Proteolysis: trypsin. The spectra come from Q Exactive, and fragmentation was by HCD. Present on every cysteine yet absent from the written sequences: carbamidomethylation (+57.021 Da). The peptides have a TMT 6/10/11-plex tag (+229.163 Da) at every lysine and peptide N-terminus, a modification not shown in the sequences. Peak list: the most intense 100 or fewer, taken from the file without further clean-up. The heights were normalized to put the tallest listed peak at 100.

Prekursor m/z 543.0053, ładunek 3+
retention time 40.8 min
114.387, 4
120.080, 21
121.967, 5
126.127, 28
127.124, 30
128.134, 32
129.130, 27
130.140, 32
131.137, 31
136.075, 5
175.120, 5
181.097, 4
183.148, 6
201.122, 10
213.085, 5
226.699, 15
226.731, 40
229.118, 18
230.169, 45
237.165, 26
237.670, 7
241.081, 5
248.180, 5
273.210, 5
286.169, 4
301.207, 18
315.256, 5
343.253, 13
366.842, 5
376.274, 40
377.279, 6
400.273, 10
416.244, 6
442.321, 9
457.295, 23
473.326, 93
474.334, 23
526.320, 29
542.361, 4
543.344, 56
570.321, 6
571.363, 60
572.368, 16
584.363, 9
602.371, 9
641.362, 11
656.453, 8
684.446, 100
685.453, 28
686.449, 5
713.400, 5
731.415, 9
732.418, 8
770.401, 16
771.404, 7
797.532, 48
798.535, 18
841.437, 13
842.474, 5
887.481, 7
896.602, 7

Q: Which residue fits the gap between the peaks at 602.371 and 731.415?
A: For a gap of 129.044, the match is glutamate (E), with residue mass 129.043.

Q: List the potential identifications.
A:
1) LVELIVEEPK (almost certain, 99%)

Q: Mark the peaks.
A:
m/z 684.45: b4
m/z 473.33: y2
m/z 571.36: b3
m/z 797.53: b5
m/z 230.17: tag ion
m/z 376.27: y1
m/z 128.13: reporter
m/z 130.14: reporter
m/z 131.14: reporter
m/z 127.12: reporter
m/z 126.13: reporter
m/z 685.45: b4+i
m/z 129.13: reporter
m/z 237.17: y2^2
m/z 474.33: y2+i
m/z 798.54: b5+i
m/z 229.12: internal-VE
m/z 572.37: b3+i
m/z 343.25: b1
m/z 201.12: internal-VE-28
m/z 584.36: y3-18
m/z 731.42: y4
m/z 442.32: b2
m/z 602.37: y3
m/z 656.45: a4
m/z 732.42: y4+i
m/z 896.60: b6
m/z 237.67: y2^2+i
m/z 377.28: y1+i
m/z 315.26: a1
m/z 713.40: y4-18
m/z 686.45: b4+2i

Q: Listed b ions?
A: b1, b2, b3, b4, b5 and b6.

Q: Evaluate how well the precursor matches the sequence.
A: Calculated m/z 543.0076 implies an error of -4.2 ppm.